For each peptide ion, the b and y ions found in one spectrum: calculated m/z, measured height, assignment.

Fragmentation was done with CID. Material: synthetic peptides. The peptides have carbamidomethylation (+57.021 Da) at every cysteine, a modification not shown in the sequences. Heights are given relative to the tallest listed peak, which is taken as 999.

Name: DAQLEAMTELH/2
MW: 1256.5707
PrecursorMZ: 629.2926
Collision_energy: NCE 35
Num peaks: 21
187.071 24 b2
269.161 120 y2
315.130 301 b3
351.168 12 y6^2
398.203 313 y3
415.689 36 y7^2
428.214 349 b4
472.231 72 y8^2
499.251 590 y4
536.261 686 y9^2
557.257 662 b5
571.779 217 y10^2
630.292 12 y5
701.329 999 y6
759.334 481 b7
830.371 999 y7
860.382 313 b8
943.455 650 y8
989.424 72 b9
1071.514 36 y9
1102.509 156 b10

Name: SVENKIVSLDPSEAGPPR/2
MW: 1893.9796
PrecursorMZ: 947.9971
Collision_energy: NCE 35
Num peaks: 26
369.224 20 y3
426.246 20 y4
430.193 20 b4
497.283 60 y5
558.288 50 b5
626.326 10 y6
671.372 210 b6
713.358 10 y7
733.404 30 y14^2
770.441 210 b7
790.426 80 y15^2
810.410 999 y8
812.415 20 b16^2
854.947 40 y16^2
857.473 40 b8
925.437 230 y9
970.557 80 b9
1038.521 110 y10
1085.584 410 b10
1125.553 500 y11
1224.622 519 y12
1337.706 240 y13
1398.711 30 b13
1465.801 10 y14
1469.748 20 b14
1526.770 10 b15

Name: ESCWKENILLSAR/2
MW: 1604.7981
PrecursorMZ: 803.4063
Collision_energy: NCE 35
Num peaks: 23
246.156 20 y2
333.188 250 y3
377.113 80 b3
446.272 240 y4
522.314 60 y9^2
559.356 390 y5
563.192 30 b4
615.354 120 y10^2
672.440 160 y6
691.287 30 b5
695.369 430 y11^2
738.885 549 y12^2
786.483 559 y7
820.329 50 b6
915.526 999 y8
934.372 40 b7
1043.621 559 y9
1047.456 70 b8
1160.541 70 b9
1229.700 210 y10
1273.625 120 b10
1360.657 20 b11
1431.694 20 b12

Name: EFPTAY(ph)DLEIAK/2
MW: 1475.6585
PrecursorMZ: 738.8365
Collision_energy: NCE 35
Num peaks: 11
331.234 20 y3
460.277 20 y4
546.256 20 b5
573.361 10 y5
600.781 999 y10^2
674.315 10 y11^2
688.388 30 y6
931.417 100 y7
1002.454 60 y8
1103.502 30 y9
1200.555 30 y10

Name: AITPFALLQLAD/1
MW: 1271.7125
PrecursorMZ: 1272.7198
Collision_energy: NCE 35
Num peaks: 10
530.297 55 b5
601.334 111 b6
672.393 55 y6
714.419 389 b7
827.503 444 b8
955.561 777 b9
987.551 278 y9
1068.645 999 b10
1088.599 111 y10
1139.682 555 b11